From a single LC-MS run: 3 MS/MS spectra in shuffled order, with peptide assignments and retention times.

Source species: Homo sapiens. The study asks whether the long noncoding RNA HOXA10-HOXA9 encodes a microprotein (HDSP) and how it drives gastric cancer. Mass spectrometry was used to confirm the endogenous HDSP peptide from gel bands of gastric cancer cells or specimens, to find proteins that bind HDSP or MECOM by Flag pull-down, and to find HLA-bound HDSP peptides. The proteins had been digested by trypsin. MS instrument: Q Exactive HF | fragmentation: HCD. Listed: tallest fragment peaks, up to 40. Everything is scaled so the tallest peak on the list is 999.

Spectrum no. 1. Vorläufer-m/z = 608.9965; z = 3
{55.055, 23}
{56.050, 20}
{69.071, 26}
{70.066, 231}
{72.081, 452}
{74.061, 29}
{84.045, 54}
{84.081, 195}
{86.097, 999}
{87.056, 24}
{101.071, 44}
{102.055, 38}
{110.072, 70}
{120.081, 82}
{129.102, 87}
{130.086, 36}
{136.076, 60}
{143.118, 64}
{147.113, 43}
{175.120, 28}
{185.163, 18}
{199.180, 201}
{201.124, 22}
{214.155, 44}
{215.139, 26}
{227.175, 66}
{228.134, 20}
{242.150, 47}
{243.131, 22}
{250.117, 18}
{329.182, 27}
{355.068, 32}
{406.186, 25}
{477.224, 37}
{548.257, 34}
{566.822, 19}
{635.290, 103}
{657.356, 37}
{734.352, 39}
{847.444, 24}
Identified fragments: y1 +R (175.120) | y3 +C(pam)G (406.186) | y4 +A (477.224) | y5 +A (548.257) | y6 +S (635.290) | y7 +V (734.352) | y8 +I (847.444) | b2 +LI (227.175) | a2 (199.180) | int(LS) (201.124) | int(IE-CO) (215.139) | int(IE) (243.131) | int(VSAA) (329.182) | imm. V (72.081) | imm. E-H2O (84.045) | imm. L/I (86.097) | imm. E (102.055) | imm. H (110.072)
First choice: LIEGLSHEVIVSAAC(pam)GR [near certain, 99%]
Eluted at 33.1 min

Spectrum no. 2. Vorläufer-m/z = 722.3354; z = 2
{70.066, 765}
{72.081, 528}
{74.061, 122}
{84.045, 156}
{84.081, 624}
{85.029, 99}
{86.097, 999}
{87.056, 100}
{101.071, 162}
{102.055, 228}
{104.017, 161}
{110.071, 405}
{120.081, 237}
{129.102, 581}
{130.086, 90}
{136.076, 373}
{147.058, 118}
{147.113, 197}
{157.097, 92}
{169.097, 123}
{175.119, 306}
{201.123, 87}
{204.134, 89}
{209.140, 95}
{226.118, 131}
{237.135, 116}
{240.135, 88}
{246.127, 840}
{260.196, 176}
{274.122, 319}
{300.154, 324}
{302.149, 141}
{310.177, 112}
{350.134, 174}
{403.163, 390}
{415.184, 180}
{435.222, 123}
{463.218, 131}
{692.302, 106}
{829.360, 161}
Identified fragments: y1 +R (175.119) | y5 (692.302) | y6 +H (829.360) | y6++ (415.184) | b2 +C(pam)V (274.122) | b3 +E (403.163) | a1 (147.058) | a2 (246.127) | int(VH-CO) (209.140) | int(VH) (237.135) | imm. V (72.081) | imm. E-H2O (84.045) | imm. L/I (86.097) | imm. Q (101.071) | imm. E (102.055) | imm. H (110.071)
First choice: C(pam)VELVHEEMQR [near certain, 99%]
Eluted at 20.4 min

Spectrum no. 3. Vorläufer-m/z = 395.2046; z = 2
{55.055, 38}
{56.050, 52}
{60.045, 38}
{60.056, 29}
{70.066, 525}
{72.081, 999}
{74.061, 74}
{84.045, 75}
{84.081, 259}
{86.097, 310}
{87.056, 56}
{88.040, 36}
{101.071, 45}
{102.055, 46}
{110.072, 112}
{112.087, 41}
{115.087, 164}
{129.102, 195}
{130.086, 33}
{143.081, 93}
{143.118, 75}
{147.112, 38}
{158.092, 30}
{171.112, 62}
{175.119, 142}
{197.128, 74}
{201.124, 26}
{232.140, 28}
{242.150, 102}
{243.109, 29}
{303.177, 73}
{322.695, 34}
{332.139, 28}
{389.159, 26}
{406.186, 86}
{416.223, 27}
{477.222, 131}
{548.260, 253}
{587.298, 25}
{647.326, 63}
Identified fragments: y1 +R (175.119) | y3 +GC(pam) (406.186) | y4 +A (477.222) | y5 +A (548.260) | y6 +V (647.326) | b2 +AA (143.081) | b3 +V (242.150) | y1-NH3 (158.092) | y2-NH3 (332.139) | y3-NH3 (389.159) | a2 (115.087) | int(AV-CO) (143.118) | int(AV) (171.112) | imm. V (72.081) | imm. R-NH3 (112.087)
First choice: AAVAAGC(pam)R [near certain, 99%]
Eluted at 7.9 min